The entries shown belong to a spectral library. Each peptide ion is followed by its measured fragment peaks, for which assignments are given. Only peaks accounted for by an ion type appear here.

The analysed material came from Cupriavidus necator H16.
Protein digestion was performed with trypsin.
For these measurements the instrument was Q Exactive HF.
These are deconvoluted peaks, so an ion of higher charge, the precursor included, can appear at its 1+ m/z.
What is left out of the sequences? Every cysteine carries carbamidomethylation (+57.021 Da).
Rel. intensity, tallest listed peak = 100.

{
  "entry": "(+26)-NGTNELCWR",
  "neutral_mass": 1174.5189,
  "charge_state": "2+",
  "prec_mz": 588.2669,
  "productMz": [102.0557, 113.0713, 141.0663, 158.0932, 159.0920, 170.0927, 175.1192, 198.0876, 244.0940, 271.1383, 281.1241, 282.1106, 299.1369, 361.1991, 521.2296, 634.3145, 745.3398, 763.3540, 860.3712, 877.3975, 978.4482],
  "RelativeIntensity": [25, 66, 24, 15, 15, 64, 82, 54, 15, 30, 21, 15, 18, 52, 100, 75, 20, 42, 17, 83, 16],
  "assignment": ["Imm-E", "a1", "b1", "y1-17", "Imm-W", "a2", "y1", "b2", "int(NE)", "a3", "b3-18", "b3-17", "b3", "y2", "y3", "y4", "y5-18", "y5", "y6-17", "y6", "y7"]
}
Assignment confidence: fairly high